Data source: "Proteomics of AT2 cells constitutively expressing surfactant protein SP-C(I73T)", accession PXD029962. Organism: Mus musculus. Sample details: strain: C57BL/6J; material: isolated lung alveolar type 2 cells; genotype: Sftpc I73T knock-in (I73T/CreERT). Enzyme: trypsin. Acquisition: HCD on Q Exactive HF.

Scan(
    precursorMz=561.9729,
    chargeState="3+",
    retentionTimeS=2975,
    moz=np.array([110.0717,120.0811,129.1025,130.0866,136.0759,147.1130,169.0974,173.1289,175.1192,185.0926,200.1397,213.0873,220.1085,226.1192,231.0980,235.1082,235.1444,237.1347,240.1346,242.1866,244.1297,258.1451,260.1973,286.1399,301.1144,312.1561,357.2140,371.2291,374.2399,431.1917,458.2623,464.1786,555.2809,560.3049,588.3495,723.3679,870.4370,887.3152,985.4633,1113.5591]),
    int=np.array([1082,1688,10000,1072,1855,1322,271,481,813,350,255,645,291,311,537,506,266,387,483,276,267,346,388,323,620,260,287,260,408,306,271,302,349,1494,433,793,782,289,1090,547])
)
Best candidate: IKETVKDFYGENIK
Probability correct: 0.99
Modified residues: none | Monoisotopic mass: 1682.8879 Da | Error: +5.3 ppm | Matched intensity: 72% | Bond coverage: 10 of 13 | Order not fixed by the main ion series: I1-K2, T4-V5, G10-E11
Fragment ions:
  129.1025 y1-H2O
  136.0759 immonium Y
  120.0811 immonium F
  560.3049 y5
  147.1130 y1
  985.4633 y8
  130.0866 y1-NH3
  723.3679 y6
  870.4370 y7
  301.1144 GEN internal
  1113.5591 y9
  374.2399 y3
  260.1973 y2
  464.1786 YGEN internal
  357.2140 y3-NH3
  242.1866 b2
  458.2623 KETV internal
  371.2291 b3